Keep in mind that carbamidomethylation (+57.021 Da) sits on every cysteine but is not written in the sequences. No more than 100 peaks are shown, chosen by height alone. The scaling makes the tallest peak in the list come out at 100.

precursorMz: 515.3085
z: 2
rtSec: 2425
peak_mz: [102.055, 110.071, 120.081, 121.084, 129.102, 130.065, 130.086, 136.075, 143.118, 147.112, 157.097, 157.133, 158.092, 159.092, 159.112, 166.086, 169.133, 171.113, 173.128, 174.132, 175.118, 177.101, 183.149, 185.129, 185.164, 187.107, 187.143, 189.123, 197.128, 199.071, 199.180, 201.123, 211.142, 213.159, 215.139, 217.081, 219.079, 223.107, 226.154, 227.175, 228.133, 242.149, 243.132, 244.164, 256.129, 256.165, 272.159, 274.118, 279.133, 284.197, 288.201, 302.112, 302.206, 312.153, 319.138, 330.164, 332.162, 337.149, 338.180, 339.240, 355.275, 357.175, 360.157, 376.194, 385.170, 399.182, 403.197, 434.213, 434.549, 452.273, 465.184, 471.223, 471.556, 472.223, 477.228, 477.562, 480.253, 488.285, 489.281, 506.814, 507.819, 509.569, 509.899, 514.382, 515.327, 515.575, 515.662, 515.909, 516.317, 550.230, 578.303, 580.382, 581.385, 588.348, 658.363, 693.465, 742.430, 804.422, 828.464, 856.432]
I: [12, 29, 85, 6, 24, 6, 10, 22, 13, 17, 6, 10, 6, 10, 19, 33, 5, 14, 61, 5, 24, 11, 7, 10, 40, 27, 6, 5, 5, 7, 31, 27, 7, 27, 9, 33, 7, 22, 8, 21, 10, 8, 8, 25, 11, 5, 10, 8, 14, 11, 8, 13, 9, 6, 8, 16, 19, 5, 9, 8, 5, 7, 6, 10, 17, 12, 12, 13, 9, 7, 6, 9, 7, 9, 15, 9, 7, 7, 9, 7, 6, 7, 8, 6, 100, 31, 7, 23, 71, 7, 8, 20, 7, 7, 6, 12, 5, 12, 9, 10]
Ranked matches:
1. KPIIGAINGF (0.85)
Mods: none
Calculated mass: 1028.6019 Da
Intensity explained: 15%
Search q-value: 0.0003
Neutral mass: 1028.602 Da
Specificity: one end was not made by the enzyme
Stretches of unproven order: K1-P2, G5-A6
Annotated peaks: 120.081 imm(F); 121.084 imm(F) 13C; 166.086 y1; 223.107 y2; 226.154 b2; 319.138 y3-H2O; 337.149 y3; 339.240 b3; 578.303 y6; 580.382 b6; 581.385 b6 13C; 693.465 b7

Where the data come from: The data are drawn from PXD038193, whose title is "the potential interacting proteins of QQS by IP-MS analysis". The biological source of the sample is Arabidopsis thaliana. Digestion: trypsin. Run on LTQ, fragmented with HCD.